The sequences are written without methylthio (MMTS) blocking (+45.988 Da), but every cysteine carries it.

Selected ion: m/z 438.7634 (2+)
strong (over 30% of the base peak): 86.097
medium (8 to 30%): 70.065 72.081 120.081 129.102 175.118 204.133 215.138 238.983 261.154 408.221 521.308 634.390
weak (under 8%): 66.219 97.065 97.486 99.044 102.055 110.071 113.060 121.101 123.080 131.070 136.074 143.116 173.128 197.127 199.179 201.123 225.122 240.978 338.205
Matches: {"ELLLFGGK": "high"}
Formula: C42H69N9O11
Calculated monoisotopic mass: 875.5117 Da
Precursor error: +0.7 ppm
Share of listed intensity explained: 67%
Cleavages seen: 5 of 7
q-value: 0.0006
From protein: Protein DOA1 (DOA1, P36037)
Protein positions: 67-74
Protein's organism: Saccharomyces cerevisiae
Precursor neutral mass: 875.512 Da
Stretches of unproven order: E1-L2, G7-K8
Annotation:
  86.10 immonium L/I
  408.22 y_4
  261.15 y_3
  521.31 y_5
  215.14 a_2
  634.39 y_6
  120.08 immonium F
  129.10 y_1-H2O
  204.13 y_2
  102.06 a_1
  338.21 b_3-H2O
  225.12 b_2-H2O

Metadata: The biological material was derived from Saccharomyces cerevisiae. Experimental condition: material: whole cell lysate, affinity pulldown eluate; medium: YPD; time: mid-exponential phase. Protease used: trypsin. The instrument was Q Exactive.